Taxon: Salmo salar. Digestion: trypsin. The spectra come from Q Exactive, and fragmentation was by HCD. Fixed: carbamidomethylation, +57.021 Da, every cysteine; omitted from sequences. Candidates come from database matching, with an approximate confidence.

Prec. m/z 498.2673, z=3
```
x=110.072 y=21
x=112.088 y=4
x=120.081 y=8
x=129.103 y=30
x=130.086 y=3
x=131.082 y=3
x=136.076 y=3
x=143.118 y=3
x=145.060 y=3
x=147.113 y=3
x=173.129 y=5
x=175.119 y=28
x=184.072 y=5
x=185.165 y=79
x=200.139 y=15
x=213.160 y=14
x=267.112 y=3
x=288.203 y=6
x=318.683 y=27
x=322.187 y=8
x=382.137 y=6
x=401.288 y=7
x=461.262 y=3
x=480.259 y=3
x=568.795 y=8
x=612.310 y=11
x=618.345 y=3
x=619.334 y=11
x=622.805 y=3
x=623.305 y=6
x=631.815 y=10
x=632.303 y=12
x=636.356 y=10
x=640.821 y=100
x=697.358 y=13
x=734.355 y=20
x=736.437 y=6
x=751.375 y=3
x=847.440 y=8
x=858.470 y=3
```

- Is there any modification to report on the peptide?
  The answer is no.

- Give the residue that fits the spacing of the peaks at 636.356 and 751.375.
  Gap 115.019: aspartate (D), residue mass 115.027.

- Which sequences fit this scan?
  {"VIGSGTNLDSARFR": "99%"}

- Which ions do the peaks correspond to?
  y1 175.119
y2 322.187
y5 636.356
y5(2+) 318.683
y6 751.375
y10(2+) 568.795
y11(2+) 612.310
y12(2+) 640.821
y13(2+) 697.358
b2 213.160
y3-NH3 461.262
y5-H2O 618.345
y5-NH3 619.334
y6-NH3 734.355
y7-NH3 847.440
y12-H2O(2+) 631.815
y12-NH3(2+) 632.303
a2 185.165
internal GS 145.060
imm. R-NH3 112.088
imm. F 120.081

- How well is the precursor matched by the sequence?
  The theoretical value, m/z 498.2671, yields a relative error of +0.5 ppm.

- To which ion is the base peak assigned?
  m/z 640.821 represents y12(2+), namely the last 12 residues (GSGTNLDSARFR), charge 2+.

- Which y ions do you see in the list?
  y1, y2, y5, y6, y10, y11, y12 and y13.

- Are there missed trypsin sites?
  1, after R12.